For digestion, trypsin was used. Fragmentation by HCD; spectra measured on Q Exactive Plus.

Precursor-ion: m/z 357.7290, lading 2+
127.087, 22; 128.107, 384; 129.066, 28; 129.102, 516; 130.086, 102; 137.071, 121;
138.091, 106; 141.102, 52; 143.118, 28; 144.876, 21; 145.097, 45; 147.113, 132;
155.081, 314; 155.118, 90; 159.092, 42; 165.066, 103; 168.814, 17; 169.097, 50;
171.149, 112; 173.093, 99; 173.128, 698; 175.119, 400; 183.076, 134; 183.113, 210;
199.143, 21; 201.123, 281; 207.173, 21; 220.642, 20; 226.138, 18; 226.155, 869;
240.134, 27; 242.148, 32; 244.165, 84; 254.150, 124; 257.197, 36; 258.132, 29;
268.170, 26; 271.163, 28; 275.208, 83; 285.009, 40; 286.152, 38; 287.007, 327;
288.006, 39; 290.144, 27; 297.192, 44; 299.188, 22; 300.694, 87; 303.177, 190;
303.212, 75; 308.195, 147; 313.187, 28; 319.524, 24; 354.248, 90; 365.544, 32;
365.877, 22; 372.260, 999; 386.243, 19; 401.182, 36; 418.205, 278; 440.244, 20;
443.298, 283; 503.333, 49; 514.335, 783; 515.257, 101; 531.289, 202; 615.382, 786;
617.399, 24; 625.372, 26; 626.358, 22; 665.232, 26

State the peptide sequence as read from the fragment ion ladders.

The precursor is at m/z 357.7290, its charge is 2+, and its neutral mass is 713.443 Da.

With water plus a proton (19.018) as the starting point, the y ladder from the C-terminus reads:
y1 147.113: +128.095 = K
y2 275.208: +128.095 = K
y3 372.260: +97.052 = P
y4 443.298: +71.038 = A
y5 514.335: +71.037 = A
y6 615.382: +101.047 = T
From the last y ion up to MH+: 99.07 = V

The match is VTAAPKK (calculated mass 713.444 Da).

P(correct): 0.99
Peak identities: 372.260 (y3) | 226.155 (internal-PK) | 615.382 (y6) | 514.335 (y5) | 173.128 (a2) | 129.102 (y1-H2O) | 155.081 (internal-TA-H2O) | 443.298 (y4) | 201.123 (b2) | 183.113 (b2-H2O) | 308.195 (y6²⁺) | 147.113 (y1) | 254.150 (b3-H2O) | 130.086 (y1-NH3) | 173.093 (internal-TA) | 354.248 (y3-H2O) | 244.165 (a3) | 275.208 (y2) | 141.102 (internal-AP-CO) | 169.097 (internal-AP) | 145.097 (internal-TA-CO) | 297.192 (internal-APK) | 257.197 (y2-H2O) | 240.134 (internal-AAP) | 299.188 (y6-H2O²⁺)